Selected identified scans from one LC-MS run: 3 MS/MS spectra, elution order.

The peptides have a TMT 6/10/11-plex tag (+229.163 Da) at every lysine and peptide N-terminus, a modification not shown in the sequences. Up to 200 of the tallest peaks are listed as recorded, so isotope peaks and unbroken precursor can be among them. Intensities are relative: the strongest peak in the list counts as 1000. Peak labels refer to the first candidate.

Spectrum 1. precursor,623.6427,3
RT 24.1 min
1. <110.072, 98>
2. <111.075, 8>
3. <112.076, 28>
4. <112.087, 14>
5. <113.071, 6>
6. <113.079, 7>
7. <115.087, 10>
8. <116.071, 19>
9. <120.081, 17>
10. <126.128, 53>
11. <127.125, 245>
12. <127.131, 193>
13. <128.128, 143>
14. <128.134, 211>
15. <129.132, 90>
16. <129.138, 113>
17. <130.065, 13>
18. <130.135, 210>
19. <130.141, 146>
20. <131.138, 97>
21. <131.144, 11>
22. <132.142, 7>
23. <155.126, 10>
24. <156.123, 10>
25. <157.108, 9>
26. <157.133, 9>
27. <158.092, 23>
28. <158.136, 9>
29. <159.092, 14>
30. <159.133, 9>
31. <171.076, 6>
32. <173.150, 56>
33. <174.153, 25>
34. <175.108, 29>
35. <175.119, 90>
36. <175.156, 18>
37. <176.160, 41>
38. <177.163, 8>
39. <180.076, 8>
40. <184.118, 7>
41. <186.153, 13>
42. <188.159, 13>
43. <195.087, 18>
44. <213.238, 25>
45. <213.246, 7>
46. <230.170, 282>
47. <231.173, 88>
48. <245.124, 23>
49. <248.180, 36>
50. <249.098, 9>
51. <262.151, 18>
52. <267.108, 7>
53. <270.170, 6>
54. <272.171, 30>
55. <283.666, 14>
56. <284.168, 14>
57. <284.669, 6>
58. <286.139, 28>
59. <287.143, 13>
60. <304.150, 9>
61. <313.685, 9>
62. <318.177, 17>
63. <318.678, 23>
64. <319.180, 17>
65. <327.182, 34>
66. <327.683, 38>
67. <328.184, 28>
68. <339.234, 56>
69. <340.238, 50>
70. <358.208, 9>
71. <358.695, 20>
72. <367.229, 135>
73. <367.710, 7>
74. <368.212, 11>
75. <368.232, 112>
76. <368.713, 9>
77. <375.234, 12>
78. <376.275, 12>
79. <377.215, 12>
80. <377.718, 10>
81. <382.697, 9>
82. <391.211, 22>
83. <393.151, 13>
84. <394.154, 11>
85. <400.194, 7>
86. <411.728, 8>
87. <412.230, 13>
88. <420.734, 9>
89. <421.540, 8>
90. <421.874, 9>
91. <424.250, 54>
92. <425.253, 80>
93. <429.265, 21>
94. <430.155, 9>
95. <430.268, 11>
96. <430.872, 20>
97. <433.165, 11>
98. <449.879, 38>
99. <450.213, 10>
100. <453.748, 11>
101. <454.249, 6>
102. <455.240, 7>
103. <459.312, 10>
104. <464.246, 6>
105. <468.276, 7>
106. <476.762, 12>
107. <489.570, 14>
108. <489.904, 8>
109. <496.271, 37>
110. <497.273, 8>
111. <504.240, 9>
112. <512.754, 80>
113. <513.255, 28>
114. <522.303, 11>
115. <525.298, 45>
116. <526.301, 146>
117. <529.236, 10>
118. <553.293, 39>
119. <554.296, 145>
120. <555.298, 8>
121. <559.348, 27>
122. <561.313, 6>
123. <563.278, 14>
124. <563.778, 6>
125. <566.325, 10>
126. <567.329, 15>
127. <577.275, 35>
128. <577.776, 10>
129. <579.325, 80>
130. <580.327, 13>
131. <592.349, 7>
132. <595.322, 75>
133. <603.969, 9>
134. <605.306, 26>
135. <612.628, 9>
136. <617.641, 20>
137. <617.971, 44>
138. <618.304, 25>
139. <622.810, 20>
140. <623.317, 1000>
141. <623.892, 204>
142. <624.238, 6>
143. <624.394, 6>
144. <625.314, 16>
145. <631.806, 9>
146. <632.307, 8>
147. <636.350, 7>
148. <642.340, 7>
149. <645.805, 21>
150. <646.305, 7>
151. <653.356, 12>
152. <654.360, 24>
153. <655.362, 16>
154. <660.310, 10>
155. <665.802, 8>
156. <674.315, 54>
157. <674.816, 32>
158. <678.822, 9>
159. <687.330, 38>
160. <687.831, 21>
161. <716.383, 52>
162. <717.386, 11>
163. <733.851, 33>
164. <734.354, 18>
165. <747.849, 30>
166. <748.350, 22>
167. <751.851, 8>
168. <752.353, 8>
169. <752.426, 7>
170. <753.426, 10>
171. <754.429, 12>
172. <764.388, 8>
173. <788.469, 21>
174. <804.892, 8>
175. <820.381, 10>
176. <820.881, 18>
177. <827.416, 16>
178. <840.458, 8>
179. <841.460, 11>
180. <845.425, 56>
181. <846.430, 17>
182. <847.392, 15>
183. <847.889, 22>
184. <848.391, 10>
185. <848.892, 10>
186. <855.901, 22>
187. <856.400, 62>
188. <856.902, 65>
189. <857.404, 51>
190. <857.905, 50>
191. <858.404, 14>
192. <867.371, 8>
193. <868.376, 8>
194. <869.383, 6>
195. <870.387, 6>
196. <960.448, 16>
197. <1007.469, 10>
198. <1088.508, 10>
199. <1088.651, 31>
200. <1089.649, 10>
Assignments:
imm. H: 110.07
imm. H 13C: 111.08
imm. R-NH3: 112.09
imm. F: 120.08
reporter: 126.13
reporter: 127.13
reporter: 127.13
reporter: 128.13
reporter: 128.13
reporter: 129.13
reporter: 129.14
reporter: 130.14
reporter: 130.14
reporter: 131.14
reporter: 131.14
reporter 13C: 132.14
y1-H2O: 157.11
y1-NH3: 158.09
y1: 175.12
b1²⁺: 184.12
intact tag: 230.17
intact tag 13C: 231.17
y2-NH3: 245.12
y2: 262.15
int(GFI): 318.18
a1: 339.23
y3-NH3: 358.21
y6²⁺: 358.70
b1: 367.23
y3: 375.23
b4-NH3²⁺: 382.70
b4²⁺: 391.21
int(RQD): 400.19
b5²⁺: 455.24
a2: 468.28
b2: 496.27
b2 13C: 497.27
b6-NH3²⁺: 504.24
b6²⁺: 512.75
b6²⁺ 13C: 513.26
y4: 522.30
int(ERQD): 529.24
y5-H2O: 561.31
b7²⁺: 577.28
b7²⁺ 13C: 577.78
y5: 579.33
y5 13C: 580.33
prec-H2O³⁺: 617.64
prec-NH3³⁺: 617.97
prec-NH3³⁺ 13C: 618.30
b3: 625.31
b8²⁺: 645.81
b8²⁺ 13C: 646.31
b9-NH3²⁺: 665.80
b9²⁺: 674.32
b9²⁺ 13C: 674.82
y11-NH3²⁺: 678.82
y11²⁺: 687.33
y11²⁺ 13C: 687.83
y6: 716.38
y6 13C: 717.39
b10²⁺: 747.85
b10²⁺ 13C: 748.35
y12²⁺: 751.85
y12²⁺ 13C: 752.35
b4-NH3: 764.39
y7-H2O: 827.42
y7: 845.43
y7 13C: 846.43
y8: 960.45
b6-NH3: 1007.47
y9: 1088.51
Sequence: HEERQDEHGFISR (99%)
Modified residues: only the fixed ones | Formula: C76[13C]4H122N25[15N]O26 | Precursor mass error: -3.5 ppm | Share of listed intensity explained: 47%

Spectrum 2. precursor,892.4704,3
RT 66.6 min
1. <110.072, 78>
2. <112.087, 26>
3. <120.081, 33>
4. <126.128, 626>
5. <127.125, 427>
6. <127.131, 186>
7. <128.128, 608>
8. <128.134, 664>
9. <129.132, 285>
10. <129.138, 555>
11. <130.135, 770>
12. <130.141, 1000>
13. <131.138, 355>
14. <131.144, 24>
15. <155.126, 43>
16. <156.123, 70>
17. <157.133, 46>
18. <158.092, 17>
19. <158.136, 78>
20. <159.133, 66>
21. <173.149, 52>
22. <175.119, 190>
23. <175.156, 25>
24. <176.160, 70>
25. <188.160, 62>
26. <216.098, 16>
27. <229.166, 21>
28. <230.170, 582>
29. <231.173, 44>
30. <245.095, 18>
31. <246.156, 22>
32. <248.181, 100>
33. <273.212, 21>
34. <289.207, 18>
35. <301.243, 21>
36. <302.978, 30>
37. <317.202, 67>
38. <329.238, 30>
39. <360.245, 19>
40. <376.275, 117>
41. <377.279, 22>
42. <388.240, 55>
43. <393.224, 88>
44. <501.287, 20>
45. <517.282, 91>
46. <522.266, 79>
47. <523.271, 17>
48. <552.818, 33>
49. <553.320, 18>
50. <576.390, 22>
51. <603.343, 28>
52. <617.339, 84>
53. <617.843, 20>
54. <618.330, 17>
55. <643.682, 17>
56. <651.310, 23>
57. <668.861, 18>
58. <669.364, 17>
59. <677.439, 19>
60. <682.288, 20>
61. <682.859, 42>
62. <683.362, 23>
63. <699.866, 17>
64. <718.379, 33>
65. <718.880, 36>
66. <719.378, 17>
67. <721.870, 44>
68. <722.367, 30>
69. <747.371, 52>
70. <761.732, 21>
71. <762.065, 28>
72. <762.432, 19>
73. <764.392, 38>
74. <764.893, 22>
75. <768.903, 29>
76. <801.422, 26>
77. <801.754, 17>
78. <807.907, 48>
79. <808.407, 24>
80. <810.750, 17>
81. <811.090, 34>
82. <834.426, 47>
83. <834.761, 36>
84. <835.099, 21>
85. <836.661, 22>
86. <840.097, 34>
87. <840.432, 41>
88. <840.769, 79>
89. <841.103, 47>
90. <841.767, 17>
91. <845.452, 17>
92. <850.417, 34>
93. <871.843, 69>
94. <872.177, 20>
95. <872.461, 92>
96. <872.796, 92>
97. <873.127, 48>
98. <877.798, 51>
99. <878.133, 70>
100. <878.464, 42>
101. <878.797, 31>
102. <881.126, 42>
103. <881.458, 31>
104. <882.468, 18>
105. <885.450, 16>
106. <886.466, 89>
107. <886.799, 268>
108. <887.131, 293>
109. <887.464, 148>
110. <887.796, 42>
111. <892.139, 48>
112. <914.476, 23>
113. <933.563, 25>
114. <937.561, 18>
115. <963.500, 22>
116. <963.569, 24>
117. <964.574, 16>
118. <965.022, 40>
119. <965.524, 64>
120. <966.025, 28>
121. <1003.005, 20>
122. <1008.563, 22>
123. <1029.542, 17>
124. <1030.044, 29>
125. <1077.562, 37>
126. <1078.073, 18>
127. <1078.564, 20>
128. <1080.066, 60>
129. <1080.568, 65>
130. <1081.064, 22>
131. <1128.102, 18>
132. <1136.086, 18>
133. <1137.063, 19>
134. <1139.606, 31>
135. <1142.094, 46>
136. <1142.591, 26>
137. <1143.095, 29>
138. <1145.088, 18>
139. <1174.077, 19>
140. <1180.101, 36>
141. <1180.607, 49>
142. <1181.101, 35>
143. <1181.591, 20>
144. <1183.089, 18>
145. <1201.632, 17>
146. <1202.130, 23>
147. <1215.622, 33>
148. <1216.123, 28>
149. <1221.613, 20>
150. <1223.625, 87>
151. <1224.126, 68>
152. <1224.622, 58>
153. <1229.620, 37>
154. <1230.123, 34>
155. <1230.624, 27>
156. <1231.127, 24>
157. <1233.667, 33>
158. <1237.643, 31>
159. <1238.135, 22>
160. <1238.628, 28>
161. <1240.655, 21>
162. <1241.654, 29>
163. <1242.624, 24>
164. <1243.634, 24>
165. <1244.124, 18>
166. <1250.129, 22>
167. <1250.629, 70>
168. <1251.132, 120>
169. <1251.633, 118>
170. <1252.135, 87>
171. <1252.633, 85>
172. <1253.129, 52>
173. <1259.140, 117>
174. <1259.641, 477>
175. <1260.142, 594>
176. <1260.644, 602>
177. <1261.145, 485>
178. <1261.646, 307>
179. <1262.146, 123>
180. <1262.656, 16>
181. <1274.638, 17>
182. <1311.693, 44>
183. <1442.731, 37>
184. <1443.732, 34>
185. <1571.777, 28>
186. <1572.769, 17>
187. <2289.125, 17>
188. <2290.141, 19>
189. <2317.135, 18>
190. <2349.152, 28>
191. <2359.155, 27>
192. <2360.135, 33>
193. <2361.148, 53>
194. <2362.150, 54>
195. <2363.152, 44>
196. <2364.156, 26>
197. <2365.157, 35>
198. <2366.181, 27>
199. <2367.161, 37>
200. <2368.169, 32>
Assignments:
imm. R-NH3: 112.09
imm. F: 120.08
reporter: 126.13
reporter: 127.13
reporter: 127.13
reporter: 128.13
reporter: 128.13
reporter: 129.13
reporter: 129.14
reporter: 130.14
reporter: 130.14
reporter: 131.14
reporter: 131.14
y1-NH3: 158.09
y1: 175.12
intact tag: 230.17
intact tag 13C: 231.17
y2: 246.16
a1: 289.21
b1: 317.20
a2: 360.25
b2: 388.24
y3: 393.22
b3: 517.28
y4: 522.27
y4 13C: 523.27
b6²⁺: 552.82
b6²⁺ 13C: 553.32
b7²⁺: 617.34
b7²⁺ 13C: 617.84
b4: 618.33
y5: 651.31
b8²⁺: 682.86
b8²⁺ 13C: 683.36
b9²⁺: 718.38
b9²⁺ 13C: 718.88
a5: 719.38
y10²⁺: 721.87
y10²⁺ 13C: 722.37
b5: 747.37
b10²⁺: 768.90
b11²⁺: 834.43
prec-H2O³⁺: 886.47
prec-NH3³⁺: 886.80
prec-NH3³⁺ 13C: 887.13
prec-NH3³⁺ 13C2: 887.46
prec-NH3³⁺ 13C3: 887.80
y12²⁺: 965.02
y12²⁺ 13C: 965.52
y12²⁺ 13C2: 966.03
y6: 1008.56
y13²⁺: 1029.54
y13²⁺ 13C: 1030.04
y14²⁺: 1080.07
y14²⁺ 13C: 1080.57
y14²⁺ 13C2: 1081.06
y7: 1139.61
b14²⁺: 1142.09
b14²⁺ 13C: 1142.59
b14²⁺ 13C2: 1143.10
y16²⁺: 1180.10
y16²⁺ 13C: 1180.61
y16²⁺ 13C2: 1181.10
y16²⁺ 13C3: 1181.59
b15²⁺: 1215.62
b15²⁺ 13C: 1216.12
y8-NH3: 1223.63
y8-NH3 13C: 1224.62
b7: 1233.67
y8: 1240.66
y8 13C: 1241.65
b16-NH3²⁺: 1242.62
y9: 1311.69
y10: 1442.73
y10 13C: 1443.73
y11: 1571.78
y11 13C: 1572.77
Sequence: SAETEKEMATMKEEFAR (99%)
Modified residues: only the fixed ones | Formula: C106[13C]12H194N25[15N]3O37S2 | Precursor mass error: -0.8 ppm | Share of listed intensity explained: 57%

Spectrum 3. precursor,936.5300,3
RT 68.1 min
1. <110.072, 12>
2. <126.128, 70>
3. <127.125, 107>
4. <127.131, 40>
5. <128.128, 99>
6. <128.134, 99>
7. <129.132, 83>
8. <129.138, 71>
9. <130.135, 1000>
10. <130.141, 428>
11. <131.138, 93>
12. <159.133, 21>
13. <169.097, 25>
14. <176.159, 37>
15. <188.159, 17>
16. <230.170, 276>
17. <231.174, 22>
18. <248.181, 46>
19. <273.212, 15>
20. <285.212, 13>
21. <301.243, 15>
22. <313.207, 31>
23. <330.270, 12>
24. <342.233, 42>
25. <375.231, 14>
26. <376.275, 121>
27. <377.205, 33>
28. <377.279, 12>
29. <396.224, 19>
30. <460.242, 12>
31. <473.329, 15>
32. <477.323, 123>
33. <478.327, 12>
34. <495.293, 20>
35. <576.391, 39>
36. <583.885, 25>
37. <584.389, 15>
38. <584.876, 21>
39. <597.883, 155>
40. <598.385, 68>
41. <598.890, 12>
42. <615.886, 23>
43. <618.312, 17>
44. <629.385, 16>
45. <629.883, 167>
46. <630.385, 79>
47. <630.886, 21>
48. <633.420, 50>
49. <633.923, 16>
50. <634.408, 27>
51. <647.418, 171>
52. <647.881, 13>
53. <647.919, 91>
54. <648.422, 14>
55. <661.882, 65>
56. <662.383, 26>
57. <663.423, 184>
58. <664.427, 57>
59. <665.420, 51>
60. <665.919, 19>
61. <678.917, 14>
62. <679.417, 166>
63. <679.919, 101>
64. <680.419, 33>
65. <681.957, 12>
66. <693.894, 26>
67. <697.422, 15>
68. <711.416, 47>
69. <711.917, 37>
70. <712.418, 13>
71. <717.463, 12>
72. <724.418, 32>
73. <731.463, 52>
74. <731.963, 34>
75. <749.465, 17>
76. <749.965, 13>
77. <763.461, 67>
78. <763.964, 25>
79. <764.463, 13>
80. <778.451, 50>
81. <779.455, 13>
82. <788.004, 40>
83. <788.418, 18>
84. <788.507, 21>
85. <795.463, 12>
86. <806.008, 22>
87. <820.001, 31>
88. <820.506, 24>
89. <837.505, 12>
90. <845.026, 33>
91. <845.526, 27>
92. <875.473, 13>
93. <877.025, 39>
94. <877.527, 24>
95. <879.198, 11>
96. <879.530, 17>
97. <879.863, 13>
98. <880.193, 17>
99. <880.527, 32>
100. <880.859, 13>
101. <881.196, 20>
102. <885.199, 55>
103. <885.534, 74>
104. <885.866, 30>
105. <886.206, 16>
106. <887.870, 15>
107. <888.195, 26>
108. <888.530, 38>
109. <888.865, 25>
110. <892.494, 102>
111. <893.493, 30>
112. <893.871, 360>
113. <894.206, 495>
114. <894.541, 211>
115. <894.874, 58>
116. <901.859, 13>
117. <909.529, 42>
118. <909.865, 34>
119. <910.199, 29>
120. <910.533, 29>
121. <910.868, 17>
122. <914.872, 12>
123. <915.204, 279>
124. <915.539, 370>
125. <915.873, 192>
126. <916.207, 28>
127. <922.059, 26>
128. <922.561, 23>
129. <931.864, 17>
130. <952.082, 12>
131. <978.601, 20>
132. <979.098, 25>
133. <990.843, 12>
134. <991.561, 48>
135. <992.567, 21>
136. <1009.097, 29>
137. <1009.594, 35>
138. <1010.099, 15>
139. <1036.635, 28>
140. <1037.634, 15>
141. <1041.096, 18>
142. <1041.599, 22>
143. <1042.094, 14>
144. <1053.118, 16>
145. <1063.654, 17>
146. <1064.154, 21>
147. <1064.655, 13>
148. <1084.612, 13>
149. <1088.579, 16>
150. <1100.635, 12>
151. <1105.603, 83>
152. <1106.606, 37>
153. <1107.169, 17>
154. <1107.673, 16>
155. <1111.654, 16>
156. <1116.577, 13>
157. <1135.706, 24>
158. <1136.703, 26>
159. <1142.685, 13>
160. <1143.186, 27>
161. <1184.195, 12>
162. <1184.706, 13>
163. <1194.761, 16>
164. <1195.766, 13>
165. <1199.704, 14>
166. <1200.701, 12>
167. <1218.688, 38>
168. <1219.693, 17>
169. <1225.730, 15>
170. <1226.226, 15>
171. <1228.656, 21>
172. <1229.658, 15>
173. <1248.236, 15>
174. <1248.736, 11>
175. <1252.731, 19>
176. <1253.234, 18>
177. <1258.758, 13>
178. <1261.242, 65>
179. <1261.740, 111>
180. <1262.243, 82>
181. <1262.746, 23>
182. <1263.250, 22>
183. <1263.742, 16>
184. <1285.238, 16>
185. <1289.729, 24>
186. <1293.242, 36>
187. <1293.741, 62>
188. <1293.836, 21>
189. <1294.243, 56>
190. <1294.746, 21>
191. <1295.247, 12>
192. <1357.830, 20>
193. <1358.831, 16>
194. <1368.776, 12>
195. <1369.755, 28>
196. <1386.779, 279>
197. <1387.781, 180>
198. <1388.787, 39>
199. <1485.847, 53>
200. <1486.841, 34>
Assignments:
reporter: 126.13
reporter: 127.13
reporter: 127.13
reporter: 128.13
reporter: 128.13
reporter: 129.13
reporter: 129.14
reporter: 130.14
reporter: 130.14
reporter: 131.14
intact tag: 230.17
intact tag 13C: 231.17
y1: 376.28
b1: 377.21
y1 13C: 377.28
int(PAIN): 396.22
b2-CH4SO: 460.24
y2: 477.32
y2 13C: 478.33
int(PAINV): 495.29
y3: 576.39
b4-CH4SO: 618.31
b8²⁺: 661.88
b8²⁺ 13C: 662.38
y4: 663.42
y4 13C: 664.43
y4 13C2: 665.42
y11²⁺: 693.89
b9²⁺: 711.42
b9²⁺ 13C: 711.92
b9²⁺ 13C2: 712.42
y5: 778.45
y5 13C: 779.46
b6-CH4SO: 788.42
b11²⁺: 795.46
y6-NH3: 875.47
y6: 892.49
y6 13C: 893.49
prec-CH4SO³⁺: 915.20
prec-CH4SO³⁺ 13C: 915.54
prec-CH4SO³⁺ 13C2: 915.87
prec-CH4SO³⁺ 13C3: 916.21
y13²⁺: 922.06
y13²⁺ 13C: 922.56
y14²⁺: 978.60
y14²⁺ 13C: 979.10
y7: 991.56
y7 13C: 992.57
y16²⁺: 1063.65
y16²⁺ 13C: 1064.15
y16²⁺ 13C2: 1064.66
y8-NH3: 1088.58
y8: 1105.60
y8 13C: 1106.61
y17²⁺: 1107.17
y17²⁺ 13C: 1107.67
y18²⁺: 1142.69
y18²⁺ 13C: 1143.19
y9: 1218.69
y9 13C: 1219.69
b8-CH4SO: 1258.76
y10: 1289.73
b9-CH4SO: 1357.83
b9-CH4SO 13C: 1358.83
y11-H2O: 1368.78
y11-NH3: 1369.76
y11: 1386.78
y11 13C: 1387.78
y11 13C2: 1388.79
y12: 1485.85
y12 13C: 1486.84
Sequence: M[+15.9949]M[+15.9949]ASGILKVPAINVNDSVTK (99%)
Modified residues: oxidation on M1 and oxidation on M2 | Formula: C114[13C]12H218N27[15N]3O36S2 | Precursor mass error: -8.0 ppm | Share of listed intensity explained: 53%

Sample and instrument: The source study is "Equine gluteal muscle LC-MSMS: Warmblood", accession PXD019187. Sample species: Equus caballus. The study asks which molecular changes drive myofibrillar myopathy (MFM) in Warmblood horses. Gluteus medius biopsies from 5 MFM and 4 control Warmblood horses were profiled by TMT10 quantitative proteomics alongside a separate mRNA-seq dataset. Snap-frozen gluteal muscle in RIPA buffer; FASP trypsin digest; C18 desalting; TMT10 labelling, pooled; OFFGEL fractionation into 12 fractions; EASY-nLC 1200 C18 nano-LC; Q Exactive HF-X, top 20 HCD. Sample conditions: strain: Warmblood; material: gluteus medius muscle; mixed groups: myofibrillar myopathy and control horses in one TMT10 set; extract: RIPA buffer protein extract, tryptic peptides. enzyme=trypsin.